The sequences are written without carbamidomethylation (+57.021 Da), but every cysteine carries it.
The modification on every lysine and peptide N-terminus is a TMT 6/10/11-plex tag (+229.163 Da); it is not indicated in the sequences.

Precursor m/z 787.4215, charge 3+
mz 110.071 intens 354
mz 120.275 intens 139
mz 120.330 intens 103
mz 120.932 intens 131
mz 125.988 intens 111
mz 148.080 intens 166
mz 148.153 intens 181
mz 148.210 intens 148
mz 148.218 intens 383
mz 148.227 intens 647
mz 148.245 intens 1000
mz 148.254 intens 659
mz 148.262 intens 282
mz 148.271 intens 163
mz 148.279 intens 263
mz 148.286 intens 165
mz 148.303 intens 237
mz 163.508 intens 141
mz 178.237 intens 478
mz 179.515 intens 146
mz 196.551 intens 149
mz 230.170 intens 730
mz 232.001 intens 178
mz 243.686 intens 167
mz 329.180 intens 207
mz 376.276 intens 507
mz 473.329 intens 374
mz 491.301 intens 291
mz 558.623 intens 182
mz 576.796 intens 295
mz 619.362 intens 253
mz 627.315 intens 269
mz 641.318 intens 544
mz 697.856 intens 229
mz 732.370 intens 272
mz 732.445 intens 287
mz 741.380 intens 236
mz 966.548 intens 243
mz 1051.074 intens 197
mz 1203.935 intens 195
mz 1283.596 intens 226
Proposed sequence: LREEHEEELSFLQDK
Assignment confidence: firm, 99%
Molecular formula: C98[13C]8H168N24[15N]2O34 | Intensity explained: 36% | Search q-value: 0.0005
Fragment annotation: [(230.170, "tag ion"), (641.318, "b8^2+"), (376.276, "y1"), (110.071, "immonium H"), (576.796, "b7^2+"), (491.301, "y2"), (732.445, "y4"), (732.370, "b10-H2O^2+"), (619.362, "y3"), (966.548, "y6"), (741.380, "b10^2+"), (697.856, "b9^2+")]

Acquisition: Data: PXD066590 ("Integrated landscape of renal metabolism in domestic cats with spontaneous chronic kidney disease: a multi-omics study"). The sample originates from Felis catus. The sample: material: kidney medulla. Peptides were generated by digestion with trypsin. Data were collected on Orbitrap Fusion Lumos.